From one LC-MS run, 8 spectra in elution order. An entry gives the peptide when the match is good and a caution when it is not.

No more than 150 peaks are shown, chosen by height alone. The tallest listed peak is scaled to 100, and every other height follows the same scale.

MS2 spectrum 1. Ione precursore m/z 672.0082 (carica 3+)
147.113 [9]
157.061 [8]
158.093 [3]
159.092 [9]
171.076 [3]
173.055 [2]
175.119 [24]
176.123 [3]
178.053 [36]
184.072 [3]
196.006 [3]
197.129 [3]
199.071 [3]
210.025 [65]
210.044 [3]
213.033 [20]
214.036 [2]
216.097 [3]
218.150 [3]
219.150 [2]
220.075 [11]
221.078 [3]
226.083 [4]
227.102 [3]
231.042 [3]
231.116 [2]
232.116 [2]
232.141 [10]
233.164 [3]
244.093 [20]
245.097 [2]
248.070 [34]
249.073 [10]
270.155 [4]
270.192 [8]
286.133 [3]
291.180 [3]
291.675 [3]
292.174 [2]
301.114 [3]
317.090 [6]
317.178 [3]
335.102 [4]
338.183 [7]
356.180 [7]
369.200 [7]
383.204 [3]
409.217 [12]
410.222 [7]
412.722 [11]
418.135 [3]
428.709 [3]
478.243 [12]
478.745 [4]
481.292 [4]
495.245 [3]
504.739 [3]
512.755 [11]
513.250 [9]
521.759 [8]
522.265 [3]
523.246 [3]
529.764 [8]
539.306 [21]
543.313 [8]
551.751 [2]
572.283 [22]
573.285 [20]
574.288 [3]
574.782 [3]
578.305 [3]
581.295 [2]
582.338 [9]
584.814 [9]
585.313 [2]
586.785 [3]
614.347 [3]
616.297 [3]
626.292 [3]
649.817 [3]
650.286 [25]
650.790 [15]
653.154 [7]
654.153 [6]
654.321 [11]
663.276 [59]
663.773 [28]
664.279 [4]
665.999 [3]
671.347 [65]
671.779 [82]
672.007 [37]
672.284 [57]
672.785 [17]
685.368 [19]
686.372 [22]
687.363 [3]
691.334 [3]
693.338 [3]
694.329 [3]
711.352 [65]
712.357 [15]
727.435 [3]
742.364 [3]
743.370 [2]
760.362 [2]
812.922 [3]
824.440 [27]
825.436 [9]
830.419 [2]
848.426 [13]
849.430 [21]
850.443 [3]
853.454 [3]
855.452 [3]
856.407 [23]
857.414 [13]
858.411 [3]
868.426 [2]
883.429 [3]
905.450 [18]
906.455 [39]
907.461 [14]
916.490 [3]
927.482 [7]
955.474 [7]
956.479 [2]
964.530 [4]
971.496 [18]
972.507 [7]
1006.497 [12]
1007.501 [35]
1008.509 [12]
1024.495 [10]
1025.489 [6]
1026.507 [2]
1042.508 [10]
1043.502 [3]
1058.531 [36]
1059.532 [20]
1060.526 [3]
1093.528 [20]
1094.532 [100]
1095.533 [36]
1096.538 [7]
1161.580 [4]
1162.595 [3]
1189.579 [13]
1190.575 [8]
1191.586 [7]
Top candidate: RLPNTC[Carbamidomethyl]NVSFIGDGLHGR as its M+1 isotope (99%)
Fragment assignments:
158.093 → y1-17
175.119 → y1
176.123 → y1 M+1
232.141 → y2
270.155 → y5^2
270.192 → b2
291.675 → b5^2
292.174 → b5^2 M+1
356.180 → y7^2
369.200 → y3
412.722 → y8^2
428.709 → b7^2
478.243 → b8^2
478.745 → b8^2 M+1
481.292 → b4
512.755 → b9-18^2
521.759 → b9^2
522.265 → b9^2 M+1
529.764 → y10^2
539.306 → y5
582.338 → b5
586.785 → b10-17^2
654.321 → y6
665.999 → precursor-17^3
693.338 → y7-18
694.329 → y7-17
711.352 → y7
712.357 → y7 M+1
742.364 → b6
743.370 → b6 M+1
824.440 → y8
825.436 → y8 M+1
856.407 → b7
857.414 → b7 M+1
858.411 → b7 M+2
927.482 → a8
955.474 → b8
956.479 → b8 M+1
971.496 → y9
972.507 → y9 M+1
1024.495 → b9-18
1042.508 → b9
1058.531 → y10
1059.532 → y10 M+1
1060.526 → y10 M+2
1161.580 → a10
1189.579 → b10
1190.575 → b10 M+1
1191.586 → b10 M+2

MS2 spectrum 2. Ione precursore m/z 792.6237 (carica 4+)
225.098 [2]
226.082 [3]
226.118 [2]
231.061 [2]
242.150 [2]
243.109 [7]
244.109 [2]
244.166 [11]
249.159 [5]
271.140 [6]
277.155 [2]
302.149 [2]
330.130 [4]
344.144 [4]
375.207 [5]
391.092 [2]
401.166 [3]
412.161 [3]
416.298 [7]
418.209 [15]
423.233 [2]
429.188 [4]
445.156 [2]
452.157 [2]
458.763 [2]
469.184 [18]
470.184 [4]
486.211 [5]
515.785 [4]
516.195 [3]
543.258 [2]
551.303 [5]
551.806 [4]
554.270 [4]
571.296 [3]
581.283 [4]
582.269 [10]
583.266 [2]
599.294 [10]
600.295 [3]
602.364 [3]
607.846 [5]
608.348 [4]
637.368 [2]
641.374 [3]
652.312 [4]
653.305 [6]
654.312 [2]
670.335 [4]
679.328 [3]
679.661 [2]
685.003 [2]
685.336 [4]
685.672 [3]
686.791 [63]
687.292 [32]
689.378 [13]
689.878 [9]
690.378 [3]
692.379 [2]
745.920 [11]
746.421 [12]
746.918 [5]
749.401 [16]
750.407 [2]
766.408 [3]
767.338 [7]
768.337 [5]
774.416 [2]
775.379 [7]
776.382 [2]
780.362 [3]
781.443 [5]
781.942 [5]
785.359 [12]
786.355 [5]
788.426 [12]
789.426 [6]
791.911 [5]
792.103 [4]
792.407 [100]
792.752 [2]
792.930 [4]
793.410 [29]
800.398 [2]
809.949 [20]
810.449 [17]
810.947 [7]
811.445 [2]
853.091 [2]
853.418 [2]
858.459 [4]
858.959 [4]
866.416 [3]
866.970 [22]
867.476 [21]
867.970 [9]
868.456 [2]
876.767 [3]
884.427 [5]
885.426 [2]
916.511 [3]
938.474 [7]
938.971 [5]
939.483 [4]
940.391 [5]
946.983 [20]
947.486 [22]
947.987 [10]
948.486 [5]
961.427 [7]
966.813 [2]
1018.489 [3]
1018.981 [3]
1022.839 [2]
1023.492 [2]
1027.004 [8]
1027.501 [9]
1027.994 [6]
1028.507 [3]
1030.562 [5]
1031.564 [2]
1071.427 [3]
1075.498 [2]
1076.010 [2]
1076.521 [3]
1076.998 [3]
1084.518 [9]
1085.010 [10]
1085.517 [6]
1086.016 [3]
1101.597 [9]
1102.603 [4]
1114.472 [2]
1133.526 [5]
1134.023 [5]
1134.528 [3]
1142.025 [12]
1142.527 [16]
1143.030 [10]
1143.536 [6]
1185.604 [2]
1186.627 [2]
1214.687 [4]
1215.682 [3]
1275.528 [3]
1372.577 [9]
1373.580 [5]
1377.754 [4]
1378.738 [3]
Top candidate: QNWGIADVDDC[Carbamidomethyl]C[Carbamidomethyl]NGALYLANKGEADIKR as its M+1 isotope (99%)
Fragment assignments:
225.098 → b2-18
226.082 → b2-17
231.061 → internal DD
242.150 → internal GIA
243.109 → b2
244.109 → internal WG
249.159 → internal LY-28
277.155 → internal LY
330.130 → internal DVD
391.092 → internal DDC[Carbamidomethyl]
401.166 → internal ADVD
412.161 → b3-17
416.298 → y3
429.188 → b3
445.156 → internal DVDD
458.763 → y8^2
469.184 → b4-17
470.184 → b4-17 M+1
486.211 → b4
515.785 → y9^2
551.303 → y10^2
551.806 → y10^2 M+1
571.296 → a5
581.283 → b5-18
582.269 → b5-17
599.294 → b5
600.295 → b5 M+1
602.364 → y5
607.846 → y11^2
608.348 → y11^2 M+1
652.312 → b6-18
653.305 → b6-17
654.312 → b6-17 M+1
670.335 → b6
685.003 → y18^3
685.336 → y18^3 M+1
685.672 → y18^3 M+2
689.378 → y12^2
689.878 → y12^2 M+1
690.378 → y12^2 M+2
745.920 → y13^2
746.421 → y13^2 M+1
746.918 → y13^2 M+2
767.338 → b7-18
768.337 → b7-18 M+1
781.443 → y14^2
781.942 → y14^2 M+1
785.359 → b7
788.426 → y7
789.426 → y7 M+1
809.949 → y15^2
810.449 → y15^2 M+1
810.947 → y15^2 M+2
811.445 → y15^2 M+3
858.459 → y16-17^2
858.959 → y16-17^2 M+1
866.416 → b8-18
866.970 → y16^2
867.476 → y16^2 M+1
867.970 → y16^2 M+2
884.427 → b8
885.426 → b8 M+1
916.511 → y8
938.474 → y17-17^2
938.971 → y17-17^2 M+1
946.983 → y17^2
947.486 → y17^2 M+1
947.987 → y17^2 M+2
948.486 → y17^2 M+3
1018.489 → y18-17^2
1018.981 → y18-17^2 M+1
1027.004 → y18^2
1027.501 → y18^2 M+1
1027.994 → y18^2 M+2
1030.562 → y9
1031.564 → y9 M+1
1075.498 → y19-18^2
1084.518 → y19^2
1101.597 → y10
1102.603 → y10 M+1
1114.472 → b10
1133.526 → y20-17^2
1134.023 → y20-17^2 M+1
1134.528 → y20-17^2 M+2
1142.025 → y20^2
1142.527 → y20^2 M+1
1143.030 → y20^2 M+2
1143.536 → y20^2 M+3
1214.687 → y11
1215.682 → y11 M+1
1377.754 → y12

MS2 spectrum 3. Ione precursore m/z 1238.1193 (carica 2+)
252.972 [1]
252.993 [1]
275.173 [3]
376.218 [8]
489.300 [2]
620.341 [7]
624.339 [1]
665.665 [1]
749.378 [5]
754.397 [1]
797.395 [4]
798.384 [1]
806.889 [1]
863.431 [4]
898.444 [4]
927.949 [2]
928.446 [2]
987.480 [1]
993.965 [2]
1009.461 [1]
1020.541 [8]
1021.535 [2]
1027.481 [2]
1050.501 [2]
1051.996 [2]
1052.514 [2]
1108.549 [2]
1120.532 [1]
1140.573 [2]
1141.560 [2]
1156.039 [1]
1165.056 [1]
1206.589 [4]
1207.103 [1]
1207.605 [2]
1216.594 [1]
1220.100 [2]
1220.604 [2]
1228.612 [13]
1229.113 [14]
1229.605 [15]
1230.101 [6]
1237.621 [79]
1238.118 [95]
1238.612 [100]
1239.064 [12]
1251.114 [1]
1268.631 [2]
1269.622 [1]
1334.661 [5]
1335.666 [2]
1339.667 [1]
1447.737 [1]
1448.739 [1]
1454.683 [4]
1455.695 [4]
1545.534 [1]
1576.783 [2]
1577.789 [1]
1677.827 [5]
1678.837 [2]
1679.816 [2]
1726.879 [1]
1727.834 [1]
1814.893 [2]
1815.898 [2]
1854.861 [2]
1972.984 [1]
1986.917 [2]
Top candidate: MKIEGTHTEIQADSAIEMLTGAK as its M+1 isotope (99%)
Fragment assignments:
275.173 → y3
376.218 → y4
489.300 → y5
620.341 → y6
749.378 → y7
797.395 → b7
798.384 → b15-17^2
806.889 → b15^2
863.431 → b16^2
898.444 → b8
927.949 → b17^2
928.446 → b17^2 M+1
1009.461 → b9-18
1020.541 → y10
1027.481 → b9
1120.532 → b21-17^2
1140.573 → b10
1156.039 → b22-17^2
1206.589 → y12
1228.612 → precursor-18^2
1229.113 → precursor-18^2 M+1
1229.605 → precursor-18^2 M+2
1230.101 → precursor-18^2 M+3
1237.621 → precursor^2
1238.118 → precursor^2 M+1
1238.612 → precursor^2 M+2
1268.631 → b11
1334.661 → y13
1335.666 → y13 M+1
1339.667 → b12
1447.737 → y14
1448.739 → y14 M+1
1454.683 → b13
1455.695 → b13 M+1
1576.783 → y15
1577.789 → y15 M+1
1677.827 → y16
1678.837 → y16 M+1
1814.893 → y17
1815.898 → y17 M+1
1854.861 → b17
1972.984 → y19

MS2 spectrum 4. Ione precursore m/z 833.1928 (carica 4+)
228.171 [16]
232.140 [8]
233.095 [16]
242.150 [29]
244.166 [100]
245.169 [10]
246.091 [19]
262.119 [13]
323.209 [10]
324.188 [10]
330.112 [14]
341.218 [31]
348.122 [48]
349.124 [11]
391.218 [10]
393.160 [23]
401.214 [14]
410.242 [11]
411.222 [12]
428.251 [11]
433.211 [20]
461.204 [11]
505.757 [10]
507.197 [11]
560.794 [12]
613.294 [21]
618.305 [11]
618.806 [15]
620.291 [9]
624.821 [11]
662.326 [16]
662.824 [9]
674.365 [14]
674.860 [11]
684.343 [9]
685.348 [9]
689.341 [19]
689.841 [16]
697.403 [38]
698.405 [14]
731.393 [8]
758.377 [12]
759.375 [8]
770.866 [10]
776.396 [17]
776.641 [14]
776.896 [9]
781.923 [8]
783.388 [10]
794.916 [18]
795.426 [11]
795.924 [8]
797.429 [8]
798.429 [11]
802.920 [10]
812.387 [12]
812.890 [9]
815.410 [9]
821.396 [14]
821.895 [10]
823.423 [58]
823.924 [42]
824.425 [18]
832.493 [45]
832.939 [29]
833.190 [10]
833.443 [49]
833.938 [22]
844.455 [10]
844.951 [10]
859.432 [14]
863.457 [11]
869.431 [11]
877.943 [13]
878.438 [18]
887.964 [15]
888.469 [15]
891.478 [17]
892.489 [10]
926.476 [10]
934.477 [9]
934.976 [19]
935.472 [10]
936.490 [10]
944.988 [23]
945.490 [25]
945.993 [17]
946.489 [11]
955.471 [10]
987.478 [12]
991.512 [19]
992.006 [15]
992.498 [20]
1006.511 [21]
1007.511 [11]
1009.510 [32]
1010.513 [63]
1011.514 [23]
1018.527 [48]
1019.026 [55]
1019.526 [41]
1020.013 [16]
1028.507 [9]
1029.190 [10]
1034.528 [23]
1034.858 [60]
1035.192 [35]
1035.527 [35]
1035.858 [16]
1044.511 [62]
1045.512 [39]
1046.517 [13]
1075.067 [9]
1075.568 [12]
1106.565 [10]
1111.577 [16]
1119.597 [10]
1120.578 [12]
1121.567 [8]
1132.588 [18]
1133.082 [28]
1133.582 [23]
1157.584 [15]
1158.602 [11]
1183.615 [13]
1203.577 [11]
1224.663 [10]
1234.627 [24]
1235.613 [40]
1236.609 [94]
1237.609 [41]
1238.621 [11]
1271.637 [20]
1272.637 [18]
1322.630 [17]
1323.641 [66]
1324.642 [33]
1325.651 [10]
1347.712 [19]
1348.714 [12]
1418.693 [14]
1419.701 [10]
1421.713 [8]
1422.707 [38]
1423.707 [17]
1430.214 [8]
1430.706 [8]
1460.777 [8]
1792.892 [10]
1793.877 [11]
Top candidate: VKPHRPWFGIEQEYTLLDIDGHPLGWPK as its M+1 isotope (90%)
Fragment assignments:
228.171 → b2
244.166 → y2
245.169 → y2 M+1
674.365 → b11^2
697.403 → y6
698.405 → y6 M+1
802.920 → b13^2
832.939 → precursor^4
833.190 → precursor^4 M+1
891.478 → y8
892.489 → y8 M+1
926.476 → b15-17^2
934.976 → b15^2
935.472 → b15^2 M+1
991.512 → b16^2
992.006 → b16^2 M+1
1006.511 → y9
1007.511 → y9 M+1
1034.528 → y26^3
1034.858 → y26^3 M+1
1035.192 → y26^3 M+2
1035.527 → y26^3 M+3
1119.597 → y10
1234.627 → y11
1347.712 → b11
1348.714 → b11 M+1
1460.777 → y13

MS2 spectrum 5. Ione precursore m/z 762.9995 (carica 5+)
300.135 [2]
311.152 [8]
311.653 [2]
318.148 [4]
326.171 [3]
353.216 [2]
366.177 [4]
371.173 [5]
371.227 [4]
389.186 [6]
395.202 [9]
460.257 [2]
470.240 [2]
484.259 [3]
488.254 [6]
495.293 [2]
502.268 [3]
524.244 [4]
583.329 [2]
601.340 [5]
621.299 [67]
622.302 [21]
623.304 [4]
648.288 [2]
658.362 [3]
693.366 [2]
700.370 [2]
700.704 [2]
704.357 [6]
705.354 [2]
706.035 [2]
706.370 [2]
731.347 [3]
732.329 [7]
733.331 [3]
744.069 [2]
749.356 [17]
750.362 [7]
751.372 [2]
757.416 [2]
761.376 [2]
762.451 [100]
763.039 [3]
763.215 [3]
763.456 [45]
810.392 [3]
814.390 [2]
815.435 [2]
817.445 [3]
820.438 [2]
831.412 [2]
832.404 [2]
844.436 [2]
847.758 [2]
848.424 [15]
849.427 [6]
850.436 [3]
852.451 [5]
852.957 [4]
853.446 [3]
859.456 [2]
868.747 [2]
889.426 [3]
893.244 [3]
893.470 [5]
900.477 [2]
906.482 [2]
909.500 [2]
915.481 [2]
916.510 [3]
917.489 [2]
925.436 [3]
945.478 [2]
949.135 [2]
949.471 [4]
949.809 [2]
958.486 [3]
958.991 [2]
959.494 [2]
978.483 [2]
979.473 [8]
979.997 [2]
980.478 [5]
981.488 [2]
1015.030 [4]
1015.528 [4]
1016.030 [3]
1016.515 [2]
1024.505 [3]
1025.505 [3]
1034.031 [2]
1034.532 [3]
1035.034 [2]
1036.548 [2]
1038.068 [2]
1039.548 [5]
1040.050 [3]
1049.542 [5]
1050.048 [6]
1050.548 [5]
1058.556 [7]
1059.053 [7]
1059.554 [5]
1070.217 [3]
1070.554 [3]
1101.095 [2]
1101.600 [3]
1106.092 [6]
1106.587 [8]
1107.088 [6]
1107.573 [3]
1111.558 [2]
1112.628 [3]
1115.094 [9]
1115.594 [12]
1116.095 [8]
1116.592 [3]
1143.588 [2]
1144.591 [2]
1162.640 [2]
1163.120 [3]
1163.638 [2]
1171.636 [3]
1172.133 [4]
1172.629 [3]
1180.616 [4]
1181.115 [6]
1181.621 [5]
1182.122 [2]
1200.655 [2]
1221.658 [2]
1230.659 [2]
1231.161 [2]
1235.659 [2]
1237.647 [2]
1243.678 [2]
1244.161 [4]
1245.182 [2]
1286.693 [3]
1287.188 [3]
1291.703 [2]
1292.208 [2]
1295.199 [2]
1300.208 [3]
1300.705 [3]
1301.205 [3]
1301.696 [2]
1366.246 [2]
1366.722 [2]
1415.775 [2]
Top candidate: MVSAVLPGGYHYLHVGKPGLNIPLDSLMVQPEYGR as its M+3 isotope (70%); or MVSAVLPGGYHYLHVGKPGLN[Deamidated]IPLDSLMVQPEYGR as its M+2 isotope (20%)
Deamidation and a 13C precursor both add about 1 Da.
Fragment assignments (best match):
300.135 → b3-18
311.152 → y5^2
311.653 → y5^2 M+1
318.148 → b3
326.171 → internal PLD
366.177 → y6-18^2
371.173 → b4-18
371.227 → internal SAVL
389.186 → b4
395.202 → y3
460.257 → a5
470.240 → b5-18
488.254 → b5
495.293 → internal PGLNI
524.244 → y4
583.329 → b6-18
601.340 → b6
621.299 → y5
622.302 → y5 M+1
623.304 → y5 M+2
704.357 → y12^2
731.347 → y6-18
732.329 → y6-17
733.331 → y6-17 M+1
749.356 → y6
750.362 → y6 M+1
751.372 → y6 M+2
831.412 → y7-17
848.424 → y7
849.427 → y7 M+1
850.436 → y7 M+2
945.478 → b18-17^2
979.473 → y8
980.478 → y8 M+1
981.488 → y8 M+2
1107.573 → y30^3

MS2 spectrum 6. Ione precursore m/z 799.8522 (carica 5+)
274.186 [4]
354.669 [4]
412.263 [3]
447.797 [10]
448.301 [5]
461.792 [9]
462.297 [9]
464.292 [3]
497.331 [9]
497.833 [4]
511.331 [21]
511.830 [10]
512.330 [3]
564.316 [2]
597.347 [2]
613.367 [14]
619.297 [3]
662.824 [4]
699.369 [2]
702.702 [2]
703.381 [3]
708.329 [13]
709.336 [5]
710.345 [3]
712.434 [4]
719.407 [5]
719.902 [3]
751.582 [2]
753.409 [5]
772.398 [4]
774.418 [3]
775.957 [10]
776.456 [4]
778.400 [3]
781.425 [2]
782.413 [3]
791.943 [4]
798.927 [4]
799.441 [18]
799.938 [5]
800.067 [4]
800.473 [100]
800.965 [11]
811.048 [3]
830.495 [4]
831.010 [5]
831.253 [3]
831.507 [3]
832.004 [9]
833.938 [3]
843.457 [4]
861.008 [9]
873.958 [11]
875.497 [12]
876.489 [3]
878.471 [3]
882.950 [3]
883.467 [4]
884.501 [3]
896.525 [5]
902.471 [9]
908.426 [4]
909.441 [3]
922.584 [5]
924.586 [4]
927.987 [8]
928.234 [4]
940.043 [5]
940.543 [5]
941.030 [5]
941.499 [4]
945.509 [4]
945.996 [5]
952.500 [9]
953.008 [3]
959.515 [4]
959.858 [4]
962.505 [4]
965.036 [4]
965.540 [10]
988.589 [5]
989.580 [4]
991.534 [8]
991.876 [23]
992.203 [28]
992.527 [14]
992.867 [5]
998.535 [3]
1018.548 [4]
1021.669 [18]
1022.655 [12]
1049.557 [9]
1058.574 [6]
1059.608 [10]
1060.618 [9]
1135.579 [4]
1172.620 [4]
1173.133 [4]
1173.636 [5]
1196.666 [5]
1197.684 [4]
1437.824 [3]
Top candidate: AGSKRPLLVVPPGAHFTEAWSAAVLGALHALYVPIEVR as its M+2 isotope (99%)
Fragment assignments:
274.186 → y2
412.263 → b8^2
461.792 → b9^2
462.297 → b9^2 M+1
511.331 → b10^2
511.830 → b10^2 M+1
512.330 → b10^2 M+2
597.347 → b6
613.367 → y5
712.434 → y6
719.407 → y13^2
719.902 → y13^2 M+1
775.957 → y14^2
776.456 → y14^2 M+1
861.008 → y16^2
875.497 → y7
896.525 → y17^2
922.584 → b9
940.043 → y18^2
940.543 → y18^2 M+1
965.036 → b19^2
965.540 → b19^2 M+1
988.589 → y8
991.534 → y28^3
991.876 → y28^3 M+1
992.203 → y28^3 M+2
1021.669 → b10
1049.557 → b20-17^2
1059.608 → y9
1060.618 → y9 M+1
1172.620 → b23^2
1196.666 → y10
1197.684 → b35^3
1437.824 → y13

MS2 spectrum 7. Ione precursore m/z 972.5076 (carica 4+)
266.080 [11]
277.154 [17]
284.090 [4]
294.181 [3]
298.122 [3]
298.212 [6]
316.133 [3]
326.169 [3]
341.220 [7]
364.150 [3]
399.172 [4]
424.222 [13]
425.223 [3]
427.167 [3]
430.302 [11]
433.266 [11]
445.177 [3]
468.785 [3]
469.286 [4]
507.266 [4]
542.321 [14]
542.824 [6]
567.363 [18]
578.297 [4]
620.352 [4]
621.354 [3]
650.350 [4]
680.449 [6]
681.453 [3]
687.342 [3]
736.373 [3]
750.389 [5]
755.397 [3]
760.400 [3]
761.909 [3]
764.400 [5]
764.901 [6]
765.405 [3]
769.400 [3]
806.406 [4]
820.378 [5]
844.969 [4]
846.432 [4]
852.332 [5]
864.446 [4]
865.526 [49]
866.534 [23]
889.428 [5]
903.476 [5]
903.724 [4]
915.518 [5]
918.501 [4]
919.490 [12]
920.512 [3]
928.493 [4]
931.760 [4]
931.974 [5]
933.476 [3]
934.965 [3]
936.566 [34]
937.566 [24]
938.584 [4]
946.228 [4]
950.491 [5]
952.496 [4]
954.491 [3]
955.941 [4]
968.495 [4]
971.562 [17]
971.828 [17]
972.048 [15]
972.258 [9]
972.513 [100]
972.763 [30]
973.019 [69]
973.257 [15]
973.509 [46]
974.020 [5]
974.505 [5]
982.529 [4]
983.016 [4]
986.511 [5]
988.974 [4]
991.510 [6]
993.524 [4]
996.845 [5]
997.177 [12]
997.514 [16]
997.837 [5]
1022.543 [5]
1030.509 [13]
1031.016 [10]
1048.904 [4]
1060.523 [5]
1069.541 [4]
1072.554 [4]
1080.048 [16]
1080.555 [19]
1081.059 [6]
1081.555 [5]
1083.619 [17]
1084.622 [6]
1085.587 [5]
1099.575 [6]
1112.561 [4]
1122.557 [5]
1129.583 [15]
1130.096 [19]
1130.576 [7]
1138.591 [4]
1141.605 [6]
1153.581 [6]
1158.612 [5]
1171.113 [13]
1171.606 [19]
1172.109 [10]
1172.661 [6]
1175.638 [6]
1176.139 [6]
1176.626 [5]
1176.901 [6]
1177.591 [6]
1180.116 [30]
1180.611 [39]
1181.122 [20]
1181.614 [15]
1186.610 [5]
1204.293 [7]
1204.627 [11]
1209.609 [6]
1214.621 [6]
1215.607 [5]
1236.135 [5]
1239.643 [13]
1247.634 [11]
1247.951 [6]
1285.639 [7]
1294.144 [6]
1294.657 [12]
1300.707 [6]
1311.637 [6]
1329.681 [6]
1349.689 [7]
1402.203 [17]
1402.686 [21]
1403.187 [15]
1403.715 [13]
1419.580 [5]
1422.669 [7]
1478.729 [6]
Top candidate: YIFVNWKMVEVLAEEAHVVTPMSEFAGQIHAIVK as its M+1 isotope (90%)
Fragment assignments:
277.154 → b2
298.122 → internal PMS-18
316.133 → internal PMS
364.150 → internal SEF
424.222 → b3
425.223 → b3 M+1
430.302 → y4
433.266 → y8^2
445.177 → internal PMSE
468.785 → y9^2
469.286 → y9^2 M+1
542.321 → y10^2
542.824 → y10^2 M+1
567.363 → y5
650.350 → y12^2
680.449 → y6
681.453 → y6 M+1
687.342 → b17^3
755.397 → y14-18^2
761.909 → b12^2
764.400 → y14^2
764.901 → y14^2 M+1
765.405 → y14^2 M+2
806.406 → y15-17^2
864.446 → y16^2
865.526 → y8
866.534 → y8 M+1
936.566 → y9
937.566 → y9 M+1
972.258 → precursor^4
972.513 → precursor^4 M+1
972.763 → precursor^4 M+2
973.019 → precursor^4 M+3
982.529 → y18^2
1030.509 → b17^2
1031.016 → b17^2 M+1
1069.541 → b28^3
1080.048 → b18^2
1080.555 → b18^2 M+1
1081.059 → b18^2 M+2
1081.555 → b18^2 M+3
1083.619 → y10
1084.622 → y10 M+1
1129.583 → b19^2
1138.591 → y21-17^2
1171.113 → b20-18^2
1171.606 → b20-18^2 M+1
1172.109 → b20-18^2 M+2
1180.116 → b20^2
1180.611 → b20^2 M+1
1181.122 → b20^2 M+2
1181.614 → b20^2 M+3
1285.639 → b22-17^2
1294.144 → b22^2
1402.203 → b24^2

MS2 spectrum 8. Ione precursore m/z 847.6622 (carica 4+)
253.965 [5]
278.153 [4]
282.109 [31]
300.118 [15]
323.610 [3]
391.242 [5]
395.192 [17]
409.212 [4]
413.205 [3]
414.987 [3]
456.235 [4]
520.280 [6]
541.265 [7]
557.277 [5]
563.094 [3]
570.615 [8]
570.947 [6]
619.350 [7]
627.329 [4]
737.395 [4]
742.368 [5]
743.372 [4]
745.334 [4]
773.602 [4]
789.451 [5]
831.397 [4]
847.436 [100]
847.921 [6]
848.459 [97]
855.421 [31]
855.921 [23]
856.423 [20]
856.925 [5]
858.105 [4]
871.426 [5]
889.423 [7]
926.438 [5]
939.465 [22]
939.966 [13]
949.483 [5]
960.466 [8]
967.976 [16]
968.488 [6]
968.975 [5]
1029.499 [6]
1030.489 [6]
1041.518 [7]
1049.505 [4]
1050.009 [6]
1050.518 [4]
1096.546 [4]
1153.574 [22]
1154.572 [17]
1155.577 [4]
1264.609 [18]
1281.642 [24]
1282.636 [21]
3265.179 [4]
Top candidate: DPTISEVFASLEYGPAPEASNAVNAWLTSHGR as its M+1 isotope (90%)
Fragment assignments:
395.192 → internal PAPE
409.212 → b4-18
456.235 → y4
557.277 → y5
570.615 → y16^3
570.947 → y16^3 M+1
742.368 → b7
743.372 → b7 M+1
855.421 → y16^2
855.921 → y16^2 M+1
856.423 → y16^2 M+2
856.925 → y16^2 M+3
871.426 → b8-18
889.423 → b8
939.465 → y18^2
939.966 → y18^2 M+1
960.466 → b9
967.976 → y19^2
1029.499 → b10-18
1041.518 → y9
1049.505 → y20^2
1050.009 → y20^2 M+1
1050.518 → y20^2 M+2

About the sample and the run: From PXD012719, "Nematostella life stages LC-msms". The sample derives from Nematostella vectensis. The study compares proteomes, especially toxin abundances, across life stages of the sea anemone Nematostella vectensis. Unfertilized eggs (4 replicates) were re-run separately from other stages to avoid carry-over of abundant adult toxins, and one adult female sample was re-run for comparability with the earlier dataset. Eggs dejellied with cysteine; lysis in 8 M urea/ammonium bicarbonate, DTT/iodoacetamide, trypsin digestion, C18 StageTip desalting; nanoUHPLC 180-min gradient on 50 cm PepMap C18, Q Exactive Plus, data-dependent top-15 HCD. Enzyme used for proteolysis: trypsin. Frag. method: HCD.